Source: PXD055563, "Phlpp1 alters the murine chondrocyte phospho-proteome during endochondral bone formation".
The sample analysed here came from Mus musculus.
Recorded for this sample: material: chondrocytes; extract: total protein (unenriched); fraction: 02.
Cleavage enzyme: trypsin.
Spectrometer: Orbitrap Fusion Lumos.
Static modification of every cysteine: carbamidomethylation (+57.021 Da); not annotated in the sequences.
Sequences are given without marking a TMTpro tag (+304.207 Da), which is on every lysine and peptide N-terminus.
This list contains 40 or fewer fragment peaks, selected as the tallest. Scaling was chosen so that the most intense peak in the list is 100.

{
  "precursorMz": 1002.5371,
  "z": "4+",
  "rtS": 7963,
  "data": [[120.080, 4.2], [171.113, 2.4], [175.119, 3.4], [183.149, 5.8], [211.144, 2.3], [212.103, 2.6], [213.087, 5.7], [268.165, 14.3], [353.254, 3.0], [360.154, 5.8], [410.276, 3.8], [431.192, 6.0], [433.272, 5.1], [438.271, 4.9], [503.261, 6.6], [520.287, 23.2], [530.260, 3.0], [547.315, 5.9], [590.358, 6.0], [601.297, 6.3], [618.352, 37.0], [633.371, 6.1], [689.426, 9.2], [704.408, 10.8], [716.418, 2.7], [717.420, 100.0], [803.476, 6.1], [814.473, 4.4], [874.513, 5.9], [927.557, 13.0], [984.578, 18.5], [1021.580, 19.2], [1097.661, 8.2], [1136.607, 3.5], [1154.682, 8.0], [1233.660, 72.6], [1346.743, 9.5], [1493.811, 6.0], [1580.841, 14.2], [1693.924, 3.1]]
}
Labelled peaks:
b5+ 717.42
y11+ 1233.66
b4+ 618.35
y4+ 520.29
y9+ 1021.58
b8+ 984.58
int AVP 268.17
y14+ 1580.84
b7+ 927.56
y6+ 704.41
y12+ 1346.74
a5+ 689.43
b9+ 1097.66
b10+ 1154.68
y4-NH3+ 503.26
int PDFAVA 601.30
y7+ 803.48
y5+ 633.37
y13+ 1493.81
a4+ 590.36
int PDFA 431.19
b3+ 547.32
y8+ 874.51
int PDF 360.15
int PI-CO 183.15
int PD 213.09
b1+ 433.27
int PIGIG 438.27
b6+ 814.47
imm(F) 120.08
y10+ 1136.61
y1+ 175.12
y15+ 1693.92
int PDFAV 530.26
int AV 171.11
int PI 211.14
Ranked matches: {"QGGAVPIGIGIGNADISEMQTISFIPDFAVAIPTFR": 0.99}
Modified residues: only the fixed ones; Elemental formula: C176[13C]7H289N43[15N]2O53S; Calculated mass: 4006.1199 Da; Precursor mass error: -0.1 ppm; Explained intensity: 97%; Cleavages seen: 22 of 35; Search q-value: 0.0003; Protein match: Collagen alpha-3(VI) chain (Col6a3, E9PWQ3); Location: 1154-1189; Species: Mus musculus; Order not shown by the fragments: I11-T21, P33-F35